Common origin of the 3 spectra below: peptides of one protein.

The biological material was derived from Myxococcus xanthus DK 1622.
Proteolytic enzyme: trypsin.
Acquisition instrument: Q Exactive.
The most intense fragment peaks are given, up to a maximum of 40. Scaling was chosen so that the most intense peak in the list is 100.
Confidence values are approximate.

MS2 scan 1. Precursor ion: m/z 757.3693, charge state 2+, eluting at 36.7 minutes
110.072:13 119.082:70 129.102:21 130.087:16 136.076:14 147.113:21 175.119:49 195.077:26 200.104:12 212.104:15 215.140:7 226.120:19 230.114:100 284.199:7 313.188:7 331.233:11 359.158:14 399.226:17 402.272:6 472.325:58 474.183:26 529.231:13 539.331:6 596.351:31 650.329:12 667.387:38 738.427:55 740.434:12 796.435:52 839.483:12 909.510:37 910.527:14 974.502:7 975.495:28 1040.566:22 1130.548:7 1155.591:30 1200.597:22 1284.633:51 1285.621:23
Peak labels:
  147.113 y1
  331.233 y3
  402.272 y4
  539.331 y5
  596.351 y6
  667.387 y7
  796.435 y8
  909.510 y9
  1040.566 y10
  1155.591 y11
  1284.633 y12
  230.114 b2
  359.158 b3
  474.183 b4
  129.102 y1-H2O
  130.087 y1-NH3
  212.104 b2-H2O
  110.072 imm H
Best match: TQEDMLEAGHAALK
ID confidence: secure

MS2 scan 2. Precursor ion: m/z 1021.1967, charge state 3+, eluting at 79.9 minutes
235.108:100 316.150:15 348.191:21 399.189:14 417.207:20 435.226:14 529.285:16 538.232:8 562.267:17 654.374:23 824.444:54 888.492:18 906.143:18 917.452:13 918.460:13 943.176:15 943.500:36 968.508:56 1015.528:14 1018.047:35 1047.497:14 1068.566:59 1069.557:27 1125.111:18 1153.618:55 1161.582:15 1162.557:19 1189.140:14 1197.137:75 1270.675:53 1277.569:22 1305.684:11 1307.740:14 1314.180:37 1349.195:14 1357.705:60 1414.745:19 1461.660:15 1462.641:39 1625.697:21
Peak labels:
  1307.740 y12
  654.374 y12²⁺
  824.444 y15²⁺
  888.492 y16²⁺
  968.508 y17²⁺
  1018.047 y18²⁺
  1068.566 y19²⁺
  1125.111 y20²⁺
  1153.618 y21²⁺
  1197.137 y22²⁺
  1270.675 y23²⁺
  1314.180 y24²⁺
  1357.705 y25²⁺
  235.108 b2
  348.191 b3
  435.226 b4
  1305.684 y24-NH3²⁺
  1349.195 y25-NH3²⁺
  417.207 b4-H2O
  917.452 b17-H2O²⁺
  1015.528 precursor-NH3³⁺
Best match: YALSSFSGLTVC[Carbamidomethyl]KPNEPELEALAGRPVR
ID confidence: secure

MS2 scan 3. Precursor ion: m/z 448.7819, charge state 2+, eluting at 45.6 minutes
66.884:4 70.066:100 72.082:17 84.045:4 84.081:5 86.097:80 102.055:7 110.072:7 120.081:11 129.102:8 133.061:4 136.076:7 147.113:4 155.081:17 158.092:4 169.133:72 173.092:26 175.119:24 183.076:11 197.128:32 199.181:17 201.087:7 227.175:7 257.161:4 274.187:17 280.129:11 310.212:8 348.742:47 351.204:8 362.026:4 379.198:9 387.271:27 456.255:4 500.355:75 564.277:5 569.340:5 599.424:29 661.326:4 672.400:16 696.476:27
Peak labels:
  175.119 y1
  274.187 y2
  387.271 y3
  500.355 y4
  599.424 y5
  696.476 y6
  348.742 y6²⁺
  201.087 b2
  158.092 y1-NH3
  257.161 y2-NH3
  183.076 b2-H2O
  280.129 b3-H2O
  379.198 b4-H2O
  102.055 a1
  173.092 a2
  169.133 internal PV-CO
  197.128 internal PV
  199.181 internal LI-CO
  227.175 internal LI
  310.212 internal PVL
  70.066 imm P
  72.082 imm V
  84.045 imm E-H2O
  86.097 imm L/I
Best match: EAPVLIVR
ID confidence: secure

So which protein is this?
D-beta-D-heptose 7-phosphate kinase (MXAN_4710, Q1D3A1).

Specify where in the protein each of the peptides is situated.
EAPVLIVR (38-45), YALSSFSGLTVCKPNEPELEALAGRPVR (191-218), TQEDMLEAGHAALK (219-232).

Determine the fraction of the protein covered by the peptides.
Residues covered: 50; residues in the protein: 328; coverage: 15%.